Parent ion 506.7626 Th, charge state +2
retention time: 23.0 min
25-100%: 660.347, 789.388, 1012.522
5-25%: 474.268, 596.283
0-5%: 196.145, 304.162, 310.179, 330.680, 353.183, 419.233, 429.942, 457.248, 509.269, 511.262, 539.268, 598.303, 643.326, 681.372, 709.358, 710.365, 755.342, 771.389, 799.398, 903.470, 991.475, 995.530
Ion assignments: no ion series assigned
Interpretation: unidentified

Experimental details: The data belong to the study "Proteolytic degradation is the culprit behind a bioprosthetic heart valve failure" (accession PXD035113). The sample was obtained from Homo sapiens. Proteolysis: trypsin. MS used: maXis.